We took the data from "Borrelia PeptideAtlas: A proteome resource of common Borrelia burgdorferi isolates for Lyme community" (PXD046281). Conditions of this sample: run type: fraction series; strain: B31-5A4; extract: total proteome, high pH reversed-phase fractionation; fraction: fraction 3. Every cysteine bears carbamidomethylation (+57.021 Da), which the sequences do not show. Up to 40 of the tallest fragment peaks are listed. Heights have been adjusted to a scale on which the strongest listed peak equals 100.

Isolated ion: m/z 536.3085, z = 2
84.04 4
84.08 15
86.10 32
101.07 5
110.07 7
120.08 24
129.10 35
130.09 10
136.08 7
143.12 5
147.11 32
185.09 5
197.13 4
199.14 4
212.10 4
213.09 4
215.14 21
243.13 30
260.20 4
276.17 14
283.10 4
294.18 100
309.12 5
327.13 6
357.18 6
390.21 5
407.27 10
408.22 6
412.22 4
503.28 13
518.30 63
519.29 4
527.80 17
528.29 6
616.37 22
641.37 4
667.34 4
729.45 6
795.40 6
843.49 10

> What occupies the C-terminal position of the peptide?
Lysine, written K.

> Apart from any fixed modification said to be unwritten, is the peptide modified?
Yes - acetylation on the N-terminus.

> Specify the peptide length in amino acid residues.
Number of residues: 8.

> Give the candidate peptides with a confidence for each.
(+42.01)-SLHRKNFK
How sure: 0.99

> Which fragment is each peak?
m/z 147.11: y1+
m/z 294.18: y2+
m/z 408.22: y3+
m/z 243.13: b2+
m/z 129.10: y1-H2O+
m/z 130.09: y1-NH3+
m/z 276.17: y2-H2O+
m/z 519.29: y4-NH3+
m/z 518.30: b4-H2O+
m/z 215.14: a2+
m/z 527.80: parent-NH3++
m/z 84.08: Imm-K-NH3
m/z 86.10: Imm-L/I
m/z 110.07: Imm-H
m/z 120.08: Imm-F

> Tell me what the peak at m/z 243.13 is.
m/z 243.13 is b2+: the first 2 residues (SL), charge 1+.

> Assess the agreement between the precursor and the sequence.
Calculated m/z 536.3065 implies an error of +3.7 ppm.

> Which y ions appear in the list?
y1, y2 and y3.